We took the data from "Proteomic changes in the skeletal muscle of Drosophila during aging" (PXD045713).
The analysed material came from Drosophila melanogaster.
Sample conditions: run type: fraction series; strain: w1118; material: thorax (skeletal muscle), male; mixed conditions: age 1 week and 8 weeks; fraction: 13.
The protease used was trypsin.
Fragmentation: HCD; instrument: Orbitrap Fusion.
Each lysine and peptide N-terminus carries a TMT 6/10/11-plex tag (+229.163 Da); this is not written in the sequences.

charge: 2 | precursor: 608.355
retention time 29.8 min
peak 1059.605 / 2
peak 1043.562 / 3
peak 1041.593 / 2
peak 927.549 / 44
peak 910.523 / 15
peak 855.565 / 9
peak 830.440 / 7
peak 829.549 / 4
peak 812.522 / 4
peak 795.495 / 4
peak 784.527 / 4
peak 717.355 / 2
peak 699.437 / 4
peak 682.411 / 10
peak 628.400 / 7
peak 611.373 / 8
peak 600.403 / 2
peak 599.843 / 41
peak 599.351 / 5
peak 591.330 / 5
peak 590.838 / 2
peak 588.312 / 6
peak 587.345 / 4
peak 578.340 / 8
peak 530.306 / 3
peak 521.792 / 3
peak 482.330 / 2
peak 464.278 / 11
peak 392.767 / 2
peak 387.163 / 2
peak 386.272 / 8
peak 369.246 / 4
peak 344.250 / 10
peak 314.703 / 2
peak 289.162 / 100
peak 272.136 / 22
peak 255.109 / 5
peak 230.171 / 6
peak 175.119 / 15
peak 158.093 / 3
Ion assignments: y1 175.119, y2 289.162, y5 588.312, y6 717.355, y7 830.440, b1 386.272, b3 628.400, b4 699.437, b5 812.522, b6 927.549, b6²⁺ 464.278, b7 1041.593, y1-NH3 158.093, y2-NH3 272.136, y3-NH3 387.163, b2-NH3 482.330, b3-NH3 611.373, b4-NH3 682.411, b5-NH3 795.495, b6-NH3 910.523, a3 600.403, a5 784.527, p-H2O²⁺ 599.351, p-NH3²⁺ 599.843, whole tag 230.171
Candidates:
  RLEAIDNR, 99%
Molecular formula: C48[13C]4H91N16[15N]O16
Explained intensity: 84%
Bonds covered: 7 of 7
From protein: Spectrin beta chain (beta-Spec, Q00963)
Protein positions: 820-827
Order taken from the database: none